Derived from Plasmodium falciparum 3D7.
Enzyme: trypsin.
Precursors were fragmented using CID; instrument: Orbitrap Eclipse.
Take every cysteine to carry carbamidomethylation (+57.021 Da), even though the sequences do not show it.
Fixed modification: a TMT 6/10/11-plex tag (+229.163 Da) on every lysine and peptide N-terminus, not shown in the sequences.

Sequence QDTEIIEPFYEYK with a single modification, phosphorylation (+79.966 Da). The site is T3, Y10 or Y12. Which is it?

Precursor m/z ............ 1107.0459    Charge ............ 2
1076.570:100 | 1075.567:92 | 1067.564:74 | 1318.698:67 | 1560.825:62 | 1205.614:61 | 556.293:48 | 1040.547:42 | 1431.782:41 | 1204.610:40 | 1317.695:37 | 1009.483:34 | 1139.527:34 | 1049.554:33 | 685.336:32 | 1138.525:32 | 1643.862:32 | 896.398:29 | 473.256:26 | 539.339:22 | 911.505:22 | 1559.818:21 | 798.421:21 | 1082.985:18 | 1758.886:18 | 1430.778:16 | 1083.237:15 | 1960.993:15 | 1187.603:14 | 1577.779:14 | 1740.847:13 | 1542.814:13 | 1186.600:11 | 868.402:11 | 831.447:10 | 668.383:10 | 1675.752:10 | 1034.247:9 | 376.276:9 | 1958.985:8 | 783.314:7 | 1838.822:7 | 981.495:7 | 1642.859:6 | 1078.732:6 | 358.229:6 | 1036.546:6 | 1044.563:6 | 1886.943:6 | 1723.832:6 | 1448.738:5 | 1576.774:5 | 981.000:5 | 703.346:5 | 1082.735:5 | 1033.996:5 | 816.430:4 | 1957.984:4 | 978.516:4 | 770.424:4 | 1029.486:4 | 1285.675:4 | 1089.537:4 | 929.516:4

The location is T3: QDT(ph)EIIEPFYEYK. It is T3, and not Y10, that fits y6 at 1075.567, y7 at 1204.610 and y8 at 1317.695. For y6 at 1075.567, y7 at 1204.610 and y8 at 1317.695, T3 gives a match and placement on Y12 gives none.

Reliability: confident, 99%
Peaks accounted for:
y6 isotope 1076.570
y6 1075.567
b3-H3PO4 556.293
b7-H3PO4 1040.547
y7 1204.610
y8 1317.695
b6 1009.483
b7 isotope 1139.527
b4-H3PO4 685.336
b7 1138.525
b5 896.398
b2 473.256
y2 539.339
b6-H3PO4 911.505
y10 1559.818
b5-H3PO4 798.421
y9 1430.778
y7-H2O isotope 1187.603
y11 1740.847
y7-H2O 1186.600
a5 868.402
y4 831.447
y3 668.383
y1 376.276
b4 783.314
y12-NH3 1838.822
y11-H3PO4 1642.859
b1 358.229
b11-H3PO4 1576.774
y5 978.516